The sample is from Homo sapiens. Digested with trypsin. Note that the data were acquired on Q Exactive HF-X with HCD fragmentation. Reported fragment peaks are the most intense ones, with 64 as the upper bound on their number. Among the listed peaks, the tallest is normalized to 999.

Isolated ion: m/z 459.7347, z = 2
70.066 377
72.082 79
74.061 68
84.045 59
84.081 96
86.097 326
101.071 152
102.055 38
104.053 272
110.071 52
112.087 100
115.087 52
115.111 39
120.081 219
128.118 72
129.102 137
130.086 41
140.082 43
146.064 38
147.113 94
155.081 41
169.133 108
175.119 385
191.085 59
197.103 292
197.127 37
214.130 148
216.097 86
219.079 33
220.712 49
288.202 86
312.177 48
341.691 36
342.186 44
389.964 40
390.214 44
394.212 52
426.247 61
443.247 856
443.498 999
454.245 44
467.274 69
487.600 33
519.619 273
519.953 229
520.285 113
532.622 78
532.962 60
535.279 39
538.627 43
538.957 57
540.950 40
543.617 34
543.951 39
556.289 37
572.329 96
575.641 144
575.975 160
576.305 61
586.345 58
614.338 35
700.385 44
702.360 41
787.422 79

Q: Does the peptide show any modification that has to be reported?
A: None.

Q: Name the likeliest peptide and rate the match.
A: MSQLFHR
Estimated confidence: 98%
Alternative assignments: none

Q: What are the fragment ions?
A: [(84.045, "immonium Q-17"), (86.097, "immonium L/I"), (101.071, "immonium Q"), (104.053, "immonium M"), (110.071, "immonium H"), (112.087, "immonium R-17"), (120.081, "immonium F"), (175.119, "y1"), (191.085, "a2"), (219.079, "b2"), (312.177, "y2"), (342.186, "y5-17^2+"), (394.212, "y6^2+"), (572.329, "y4"), (700.385, "y5"), (787.422, "y6")]